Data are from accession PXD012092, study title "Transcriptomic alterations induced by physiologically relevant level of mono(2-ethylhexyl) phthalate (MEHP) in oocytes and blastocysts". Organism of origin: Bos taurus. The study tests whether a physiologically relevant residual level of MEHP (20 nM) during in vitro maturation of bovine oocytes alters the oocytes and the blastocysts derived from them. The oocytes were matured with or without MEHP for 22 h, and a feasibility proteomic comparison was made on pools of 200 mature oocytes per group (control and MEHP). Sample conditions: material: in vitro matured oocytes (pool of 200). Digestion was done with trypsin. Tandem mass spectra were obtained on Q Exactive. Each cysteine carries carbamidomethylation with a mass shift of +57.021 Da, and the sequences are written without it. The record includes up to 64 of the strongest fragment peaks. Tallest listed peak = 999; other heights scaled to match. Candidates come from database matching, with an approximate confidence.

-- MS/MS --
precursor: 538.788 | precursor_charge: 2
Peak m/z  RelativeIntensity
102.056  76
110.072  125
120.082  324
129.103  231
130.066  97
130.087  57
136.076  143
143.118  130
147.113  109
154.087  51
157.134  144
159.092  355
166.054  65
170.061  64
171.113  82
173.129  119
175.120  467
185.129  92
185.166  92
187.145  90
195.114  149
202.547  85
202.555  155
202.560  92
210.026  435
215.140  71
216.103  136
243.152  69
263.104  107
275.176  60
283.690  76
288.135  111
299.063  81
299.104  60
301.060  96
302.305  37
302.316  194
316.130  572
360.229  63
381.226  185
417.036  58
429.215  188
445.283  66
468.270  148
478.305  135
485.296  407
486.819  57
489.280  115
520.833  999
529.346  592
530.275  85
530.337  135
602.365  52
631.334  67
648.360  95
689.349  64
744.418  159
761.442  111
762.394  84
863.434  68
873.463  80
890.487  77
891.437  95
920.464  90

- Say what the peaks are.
  175.120 → y1
485.296 → y4
243.152 → y4++
648.360 → y5
761.442 → y6
381.226 → y6++
890.487 → y7
316.130 → b2
429.215 → b3
468.270 → y4-NH3
631.334 → y5-NH3
744.418 → y6-NH3
873.463 → y7-NH3
288.135 → a2
530.275 → prec-NH3++
102.056 → imm. E
136.076 → imm. Y
159.092 → imm. W

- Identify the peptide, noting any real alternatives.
  1. WELYPGRR (confidence 99%)

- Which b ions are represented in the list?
  b2 and b3.

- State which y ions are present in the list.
  y1, y4, y5, y6 and y7.

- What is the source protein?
  TCL1 family AKT coactivator B (TCL1B, G3N1Y7), residues 86 to 93.

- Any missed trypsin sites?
  Yes: after R7 (1 in all).